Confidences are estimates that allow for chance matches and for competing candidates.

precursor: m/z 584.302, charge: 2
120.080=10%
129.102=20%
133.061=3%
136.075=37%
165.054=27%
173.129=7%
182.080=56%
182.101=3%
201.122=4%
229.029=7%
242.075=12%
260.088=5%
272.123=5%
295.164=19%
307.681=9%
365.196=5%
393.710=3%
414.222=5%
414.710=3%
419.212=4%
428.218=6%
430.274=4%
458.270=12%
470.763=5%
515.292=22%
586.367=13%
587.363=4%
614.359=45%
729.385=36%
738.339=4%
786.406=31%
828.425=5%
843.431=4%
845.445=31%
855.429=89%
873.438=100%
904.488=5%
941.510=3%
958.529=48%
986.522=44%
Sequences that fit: {"RTTVGVDGSLY": "99%"}
Molecular formula: C50H82N14O18
Calculated mass: 1166.5932 Da
Intensity explained: 85%
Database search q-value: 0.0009
Species: Homo sapiens
Measured neutral mass: 1166.589 Da
Labelled peaks: 136.075 -> imm(Y), 173.129 -> internal TV-CO, 182.080 -> y1, 201.122 -> internal TV, 242.075 -> internal DGS-H2O, 260.088 -> internal DGS, 272.123 -> internal GVD, 295.164 -> y2, 307.681 -> b6++, 365.196 -> b7++, 393.710 -> b8++, 428.218 -> b9-H2O++, 430.274 -> a4, 458.270 -> b4, 515.292 -> b5, 586.367 -> a6, 614.359 -> b6, 729.385 -> b7, 786.406 -> b8, 845.445 -> a9, 855.429 -> b9-H2O, 873.438 -> b9, 958.529 -> a10, 986.522 -> b10

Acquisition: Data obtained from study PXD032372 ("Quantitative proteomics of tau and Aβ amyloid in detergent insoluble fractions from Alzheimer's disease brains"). The biological source of the sample is Homo sapiens. Conditions of this sample: material: frontal cortex; clinical group: Alzheimer's disease. Protease used: Lys-N. Fragmentation: HCD; instrument: Orbitrap Eclipse.